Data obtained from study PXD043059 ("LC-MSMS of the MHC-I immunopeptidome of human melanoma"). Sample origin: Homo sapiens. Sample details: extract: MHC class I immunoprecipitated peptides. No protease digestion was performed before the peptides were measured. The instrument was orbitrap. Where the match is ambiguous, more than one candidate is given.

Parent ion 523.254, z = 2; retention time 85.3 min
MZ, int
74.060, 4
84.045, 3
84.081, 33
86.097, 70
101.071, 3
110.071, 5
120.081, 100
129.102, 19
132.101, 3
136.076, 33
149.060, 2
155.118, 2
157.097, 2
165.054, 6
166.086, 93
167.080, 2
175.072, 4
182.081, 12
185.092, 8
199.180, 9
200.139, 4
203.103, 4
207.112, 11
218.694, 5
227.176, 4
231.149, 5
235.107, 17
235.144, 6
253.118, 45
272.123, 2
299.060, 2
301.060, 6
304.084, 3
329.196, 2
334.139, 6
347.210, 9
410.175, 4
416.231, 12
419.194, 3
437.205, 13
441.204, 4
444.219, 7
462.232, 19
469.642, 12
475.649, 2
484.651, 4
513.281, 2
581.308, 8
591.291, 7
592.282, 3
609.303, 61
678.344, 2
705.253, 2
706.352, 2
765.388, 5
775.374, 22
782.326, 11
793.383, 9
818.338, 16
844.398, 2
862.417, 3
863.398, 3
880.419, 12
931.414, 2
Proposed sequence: KAFDFPSSF
Probability correct: 99%
Competing matches: nothing close
Chemical formula: C51H68N10O14 | Theoretical neutral mass: 1044.4916 Da | Bonds covered: 7 of 8 | Observed mass: 1044.493 Da
Peaks accounted for: 84.081 -> imm. K-NH3 | 120.081 -> imm. F | 157.097 -> internal PS-CO | 166.086 -> y1 | 167.080 -> internal PS-H2O | 175.072 -> internal SS | 185.092 -> internal PS | 200.139 -> b2 | 235.107 -> y2-H2O | 253.118 -> y2 | 272.123 -> internal PSS | 329.196 -> b3-H2O | 334.139 -> internal AFD | 347.210 -> b3 | 419.194 -> y4-H2O | 437.205 -> y4 | 444.219 -> b4-H2O | 462.232 -> b4 | 581.308 -> a5 | 591.291 -> b5-H2O | 592.282 -> b5-NH3 | 609.303 -> b5 | 706.352 -> b6 | 765.388 -> a7 | 775.374 -> b7-H2O | 793.383 -> b7 | 862.417 -> b8-H2O | 863.398 -> b8-NH3 | 880.419 -> b8